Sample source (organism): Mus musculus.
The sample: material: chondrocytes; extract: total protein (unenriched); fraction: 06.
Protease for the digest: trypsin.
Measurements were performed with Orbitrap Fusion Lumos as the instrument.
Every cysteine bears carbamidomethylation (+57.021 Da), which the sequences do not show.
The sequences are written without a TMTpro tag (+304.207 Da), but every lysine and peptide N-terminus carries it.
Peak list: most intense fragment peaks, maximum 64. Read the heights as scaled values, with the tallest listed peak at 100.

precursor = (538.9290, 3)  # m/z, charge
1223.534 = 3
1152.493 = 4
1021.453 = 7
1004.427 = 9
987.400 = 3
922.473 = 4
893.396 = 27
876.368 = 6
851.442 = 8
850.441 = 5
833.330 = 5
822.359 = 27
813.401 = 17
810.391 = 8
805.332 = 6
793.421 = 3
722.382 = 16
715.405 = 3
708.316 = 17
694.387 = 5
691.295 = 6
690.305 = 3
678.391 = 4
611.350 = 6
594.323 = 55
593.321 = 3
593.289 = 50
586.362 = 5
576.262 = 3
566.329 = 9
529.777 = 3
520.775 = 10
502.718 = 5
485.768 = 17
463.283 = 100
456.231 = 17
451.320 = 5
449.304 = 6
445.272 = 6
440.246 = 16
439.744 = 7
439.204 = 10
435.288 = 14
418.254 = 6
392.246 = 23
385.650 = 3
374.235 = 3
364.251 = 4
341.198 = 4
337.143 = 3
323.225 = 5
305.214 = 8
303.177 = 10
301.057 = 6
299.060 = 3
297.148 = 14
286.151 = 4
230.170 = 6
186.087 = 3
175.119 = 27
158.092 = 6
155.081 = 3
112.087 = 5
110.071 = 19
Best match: SAMQANDHH[Oxidation]QR
How sure: secure, 98%
Molecular formula: C58[13C]7H104N22[15N]2O22S; Calculated mass: 1613.7653 Da; Protein's organism: Mus musculus; Residues whose order the peaks leave open: none
Fragment assignments:
m/z 110.071: imm(H)
m/z 112.087: imm(R-NH3)
m/z 158.092: y1-NH3
m/z 175.119: y1
m/z 186.087: AN internal
m/z 286.151: y2-NH3
m/z 297.148: y4^2+
m/z 303.177: y2
m/z 305.214: intact tag
m/z 364.251: a1
m/z 392.246: b1
m/z 435.288: a2
m/z 439.204: y3-NH3
m/z 445.272: b2-H2O
m/z 456.231: y3
m/z 463.283: b2
m/z 502.718: y8-NH3^2+
m/z 566.329: a3
m/z 576.262: y4-NH3
m/z 593.289: y4
m/z 594.323: b3
m/z 690.305: y5-H2O
m/z 691.295: y5-NH3
m/z 694.387: a4
m/z 708.316: y5
m/z 722.382: b4
m/z 793.421: b5
m/z 805.332: y6-NH3
m/z 822.359: y6
m/z 876.368: y7-NH3
m/z 893.396: y7
m/z 1004.427: y8-NH3
m/z 1021.453: y8
m/z 1152.493: y9
m/z 1223.534: y10